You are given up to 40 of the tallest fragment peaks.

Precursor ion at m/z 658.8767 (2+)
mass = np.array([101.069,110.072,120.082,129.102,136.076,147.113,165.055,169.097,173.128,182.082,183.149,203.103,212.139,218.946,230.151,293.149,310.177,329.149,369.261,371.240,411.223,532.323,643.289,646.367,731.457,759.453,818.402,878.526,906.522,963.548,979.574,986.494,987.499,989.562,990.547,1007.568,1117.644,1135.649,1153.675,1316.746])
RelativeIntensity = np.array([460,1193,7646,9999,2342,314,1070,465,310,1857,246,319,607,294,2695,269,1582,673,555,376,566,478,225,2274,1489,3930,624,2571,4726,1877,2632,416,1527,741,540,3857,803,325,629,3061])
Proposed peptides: {"RVLYNLFTKY": 0.99}
PTMs: none
Calculated monoisotopic mass: 1315.7289 Da
Mass error: +7.6 ppm
Intensity explained: 68%
Bonds covered: 7 of 9
Residues whose order the peaks leave open: R1-L3
What each peak is: {"120.082": "immonium F", "906.522": "b7", "759.453": "b6", "1007.568": "b8", "1316.746": "prec", "230.151": "TK internal", "979.574": "a8", "878.526": "a7", "136.076": "immonium Y", "646.367": "b5", "182.082": "y1", "310.177": "y2", "731.457": "a6", "1117.644": "b9-H2O", "989.562": "b8-H2O", "212.139": "TK-H2O internal", "411.223": "y3", "369.261": "b3", "990.547": "b8-NH3", "532.323": "b4", "293.149": "y2-NH3"}

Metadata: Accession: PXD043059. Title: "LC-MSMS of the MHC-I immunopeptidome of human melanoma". The sample was obtained from Homo sapiens. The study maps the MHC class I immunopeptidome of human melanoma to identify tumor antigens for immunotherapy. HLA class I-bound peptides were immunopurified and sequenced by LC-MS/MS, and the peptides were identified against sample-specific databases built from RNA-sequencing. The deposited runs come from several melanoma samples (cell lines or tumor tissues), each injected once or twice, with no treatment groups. Sample details: extract: MHC class I immunoprecipitated peptides. The samples were not digested with a protease. Instrument: orbitrap.